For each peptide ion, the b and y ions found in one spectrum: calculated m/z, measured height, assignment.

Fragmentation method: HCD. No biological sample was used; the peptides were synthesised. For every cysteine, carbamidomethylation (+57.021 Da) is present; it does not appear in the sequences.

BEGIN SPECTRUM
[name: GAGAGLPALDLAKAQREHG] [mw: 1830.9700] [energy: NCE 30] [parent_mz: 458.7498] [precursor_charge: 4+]
M/Z,Relative,label
129.066,198,b2
186.087,267,b3
213.098,43,y2
257.124,23,b4
314.146,18,b5
342.141,12,y3
349.172,20,y6²⁺
413.220,53,y7²⁺
413.226,53,y11³⁺
427.230,35,b6
448.738,71,y8²⁺
469.256,707,y13³⁺
498.242,30,y4
505.281,127,y9²⁺
506.951,11,y14³⁺
562.794,253,y10²⁺
568.327,13,b13²⁺
595.320,19,b8
603.846,13,b14²⁺
619.336,304,y11²⁺
626.300,54,y5
654.855,325,y12²⁺
697.338,159,y6
703.381,1000,y13²⁺
788.434,76,y15²⁺
825.433,97,y7
896.470,65,y8
1009.554,33,y9
1124.581,28,y10
END SPECTRUM

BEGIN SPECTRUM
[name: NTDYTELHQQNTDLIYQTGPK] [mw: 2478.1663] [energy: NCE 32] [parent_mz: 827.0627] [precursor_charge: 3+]
M/Z,Relative,label
147.113,42,y1
216.098,1000,b2
244.166,293,y2
301.187,441,y3
331.125,283,b3
347.182,10,y6²⁺
402.235,527,y4
403.724,9,y7²⁺
487.714,14,b8²⁺
494.188,51,b4
530.293,261,y5
551.744,20,b9²⁺
595.236,22,b5
615.773,12,b10²⁺
693.357,915,y6
723.318,15,b12²⁺
753.383,12,y13²⁺
806.441,453,y7
821.913,305,y14²⁺
837.374,63,b14²⁺
878.455,100,y15²⁺
919.525,266,y8
942.976,56,y16²⁺
975.447,11,b16²⁺
993.500,155,y17²⁺
1034.552,209,y9
1075.032,145,y18²⁺
1102.480,20,b9
1132.545,210,y19²⁺
1135.599,148,y10
1183.069,18,y20²⁺
1230.539,48,b10
1249.642,161,y11
1377.701,135,y12
1505.759,141,y13
1642.818,57,y14
END SPECTRUM

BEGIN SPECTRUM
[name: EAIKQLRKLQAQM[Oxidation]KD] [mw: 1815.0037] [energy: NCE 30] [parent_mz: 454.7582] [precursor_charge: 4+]
M/Z,Relative,label
134.045,800,y1
201.087,260,b2
262.140,288,y2
409.175,375,y3
458.922,253,y11³⁺
484.306,73,b8²⁺
501.621,1000,y12³⁺
537.234,134,y4
539.315,912,y13³⁺
540.848,165,b9²⁺
561.663,102,b14³⁺
562.994,564,y14³⁺
604.877,90,b10²⁺
608.271,331,y5
623.850,110,y10²⁺
687.880,273,y11²⁺
751.927,200,y12²⁺
END SPECTRUM

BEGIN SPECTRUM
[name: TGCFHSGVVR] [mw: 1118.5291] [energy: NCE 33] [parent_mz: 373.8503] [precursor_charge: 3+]
M/Z,Relative,label
159.076,181,b2
175.119,719,y1
274.187,84,y2
327.688,500,y6²⁺
401.222,269,y7²⁺
430.277,289,y4
473.216,56,b9²⁺
481.237,188,y8²⁺
509.748,490,y9²⁺
517.309,1000,y5
654.368,503,y6
801.437,179,y7
END SPECTRUM

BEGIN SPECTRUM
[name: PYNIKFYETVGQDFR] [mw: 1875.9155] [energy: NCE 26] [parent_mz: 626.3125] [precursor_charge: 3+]
M/Z,Relative,label
175.119,24,y1
261.123,131,b2
283.140,37,y4²⁺
308.676,4,b5²⁺
311.651,20,y5²⁺
322.187,389,y2
361.185,61,y6²⁺
375.166,127,b3
382.211,17,b6²⁺
411.709,26,y7²⁺
437.214,70,y3
463.742,36,b7²⁺
476.230,4,y8²⁺
488.250,102,b4
528.263,76,b8²⁺
557.762,6,y9²⁺
565.273,111,y4
578.787,174,b9²⁺
616.345,31,b5
622.294,1000,y5
628.322,73,b10²⁺
631.296,6,y10²⁺
656.832,16,b11²⁺
695.344,80,y11²⁺
720.862,11,b12²⁺
721.363,236,y6
751.886,37,y12²⁺
763.414,31,b6
778.375,64,b13²⁺
808.907,219,y13²⁺
822.410,199,y7
890.439,157,y14²⁺
926.477,23,b7
951.453,69,y8
1055.520,49,b8
1114.516,40,y9
1156.567,80,b9
1255.636,11,b10
1261.585,41,y10
1312.657,4,b11
1389.680,7,y11
END SPECTRUM

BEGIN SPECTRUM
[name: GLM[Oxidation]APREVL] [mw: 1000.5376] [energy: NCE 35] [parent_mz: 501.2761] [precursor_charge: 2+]
M/Z,Relative,label
132.102,136,y1
171.113,237,b2
231.170,24,y2
307.187,28,y5²⁺
318.148,215,b3
386.195,11,b7²⁺
389.185,22,b4
416.223,29,y7²⁺
516.314,51,y4
613.367,947,y5
684.404,1000,y6
771.382,77,b7
831.439,513,y7
870.450,61,b8
END SPECTRUM

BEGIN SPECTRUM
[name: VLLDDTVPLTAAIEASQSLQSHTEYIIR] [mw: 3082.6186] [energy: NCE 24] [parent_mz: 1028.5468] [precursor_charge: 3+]
M/Z,Relative,label
175.119,17,y1
213.160,149,b2
288.203,8,y2
326.244,32,b3
401.287,6,y3
441.271,30,b4
556.298,33,b5
564.350,9,y4
630.341,3,y10²⁺
657.345,73,b6
673.857,4,y11²⁺
693.393,10,y5
737.886,2,y12²⁺
756.414,90,b7
781.402,5,y13²⁺
794.441,7,y6
816.921,5,y14²⁺
853.467,2,b8
881.442,12,y15²⁺
931.500,10,y7
937.984,15,y16²⁺
966.551,3,b9
973.503,17,y17²⁺
1009.021,29,y18²⁺
1018.532,16,y8
1059.545,30,y19²⁺
1116.087,12,y20²⁺
1146.590,18,y9
1164.613,1000,y21²⁺
1214.148,90,y22²⁺
1259.674,7,y10
1260.645,6,b24²⁺
1264.671,47,y23²⁺
1322.185,45,y24²⁺
1346.706,14,y11
1379.698,112,y25²⁺
1436.240,79,y26²⁺
1474.765,5,y12
1561.797,11,y13
1632.834,9,y14
1761.877,9,y15
1874.961,3,y16
END SPECTRUM

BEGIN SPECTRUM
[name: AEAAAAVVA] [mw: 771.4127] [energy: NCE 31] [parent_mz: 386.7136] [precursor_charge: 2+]
M/Z,Relative,label
189.123,511,y2
201.087,434,b2
272.124,592,b3
343.161,570,b4
414.198,812,b5
485.235,1000,b6
683.372,363,b8
END SPECTRUM

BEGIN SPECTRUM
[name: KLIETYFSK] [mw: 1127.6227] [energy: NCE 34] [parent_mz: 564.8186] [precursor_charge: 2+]
M/Z,Relative,label
147.113,330,y1
234.145,551,y2
242.186,176,b2
355.270,116,b3
381.213,479,y3
544.277,259,y4
585.361,64,b5
645.324,398,y5
748.424,143,b6
774.367,500,y6
887.451,1000,y7
895.492,91,b7
982.524,87,b8
1000.535,554,y8
END SPECTRUM